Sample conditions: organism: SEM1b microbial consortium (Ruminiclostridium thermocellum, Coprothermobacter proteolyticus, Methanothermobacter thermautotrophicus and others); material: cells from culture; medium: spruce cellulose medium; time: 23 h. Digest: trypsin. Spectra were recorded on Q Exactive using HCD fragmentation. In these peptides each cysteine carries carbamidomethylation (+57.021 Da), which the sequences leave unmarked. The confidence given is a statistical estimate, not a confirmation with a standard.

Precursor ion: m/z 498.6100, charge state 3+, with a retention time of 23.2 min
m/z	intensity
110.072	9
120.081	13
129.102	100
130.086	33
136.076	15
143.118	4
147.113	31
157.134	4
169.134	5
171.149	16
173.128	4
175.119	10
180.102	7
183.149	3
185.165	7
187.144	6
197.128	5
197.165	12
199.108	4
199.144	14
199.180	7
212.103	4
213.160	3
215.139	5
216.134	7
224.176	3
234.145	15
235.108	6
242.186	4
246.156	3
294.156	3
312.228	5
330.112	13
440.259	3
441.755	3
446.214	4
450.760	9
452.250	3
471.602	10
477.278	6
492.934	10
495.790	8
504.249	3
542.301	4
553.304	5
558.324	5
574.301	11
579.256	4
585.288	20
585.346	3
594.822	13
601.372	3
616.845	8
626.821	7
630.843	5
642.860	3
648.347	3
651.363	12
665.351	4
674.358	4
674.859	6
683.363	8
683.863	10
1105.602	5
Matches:
1. KLM(+15.99)DYLRPNLSK - 0.99
Mods: oxidation on M3
Chemical formula: C66H112N18O19S
Theoretical neutral mass: 1492.8072 Da
Mass error: +0.7 ppm
Matched intensity: 57%
Backbone bonds with an ion: 8 of 11
Residues the ladder does not order: Y5-R7, P8-N9
Fragment assignments: 129.102: y1-H2O, 130.086: y1-NH3, 136.076: immonium Y, 147.113: y1, 216.134: y2-H2O, 224.176: b2-H2O, 234.145: y2, 242.186: b2, 477.278: p-CH4SO³⁺, 492.934: p-NH3³⁺, 495.790: y8²⁺, 504.249: b4, 553.304: y9²⁺, 558.324: y5, 574.301: b9²⁺, 594.822: y10-CH4SO²⁺, 626.821: y10²⁺, 630.843: b10²⁺, 651.363: y11-CH4SO²⁺, 665.351: b11-H2O²⁺, 674.358: b11²⁺, 674.859: b11²⁺ 13C, 683.363: y11²⁺, 683.863: y11²⁺ 13C, 1105.602: y9